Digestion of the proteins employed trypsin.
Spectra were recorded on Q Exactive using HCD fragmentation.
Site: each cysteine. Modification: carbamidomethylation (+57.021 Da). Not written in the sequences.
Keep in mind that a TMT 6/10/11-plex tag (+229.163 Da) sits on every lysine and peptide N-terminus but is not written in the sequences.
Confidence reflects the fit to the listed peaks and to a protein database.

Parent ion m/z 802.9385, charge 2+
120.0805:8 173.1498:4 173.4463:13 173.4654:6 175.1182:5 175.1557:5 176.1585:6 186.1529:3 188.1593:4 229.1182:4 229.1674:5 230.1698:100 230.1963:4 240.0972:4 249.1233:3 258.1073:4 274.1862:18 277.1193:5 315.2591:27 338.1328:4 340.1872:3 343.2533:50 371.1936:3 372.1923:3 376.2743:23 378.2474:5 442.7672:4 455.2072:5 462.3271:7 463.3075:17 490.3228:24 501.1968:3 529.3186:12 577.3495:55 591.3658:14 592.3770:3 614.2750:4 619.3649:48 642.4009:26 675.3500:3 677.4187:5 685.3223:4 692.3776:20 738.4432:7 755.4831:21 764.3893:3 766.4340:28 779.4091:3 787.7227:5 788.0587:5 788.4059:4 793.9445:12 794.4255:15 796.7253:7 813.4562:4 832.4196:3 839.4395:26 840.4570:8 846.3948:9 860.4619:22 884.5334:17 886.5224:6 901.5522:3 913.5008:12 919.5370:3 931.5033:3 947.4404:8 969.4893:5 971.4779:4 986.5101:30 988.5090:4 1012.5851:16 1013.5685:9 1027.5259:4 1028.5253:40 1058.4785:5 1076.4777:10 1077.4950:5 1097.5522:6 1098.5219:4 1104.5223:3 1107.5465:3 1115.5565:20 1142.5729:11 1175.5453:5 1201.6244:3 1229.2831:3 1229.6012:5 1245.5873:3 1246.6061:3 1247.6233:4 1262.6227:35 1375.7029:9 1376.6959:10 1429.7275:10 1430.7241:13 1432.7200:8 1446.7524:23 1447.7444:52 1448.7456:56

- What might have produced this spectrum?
  * LFEFFDNSK | 0.99

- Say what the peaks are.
  230.17 whole tag, 577.35 y3, 343.25 b1, 619.36 b3, 1028.53 b6, 1262.62 y8, 986.51 y6, 766.43 b4, 315.26 a1, 839.44 y5, 490.32 b2, 376.27 y1, 692.38 y4, 1115.56 y7, 463.31 y2, 794.43 parent-NH3 2+, 591.37 a3, 913.50 b5, 1142.57 b7, 120.08 Imm-F, 462.33 a2, 1097.55 y7-H2O, 1229.60 b8, 277.12 int. FE, 969.49 y6-NH3, 1098.52 y7-NH3, 249.12 int. FE-CO, 675.35 y4-NH3, 1245.59 y8-NH3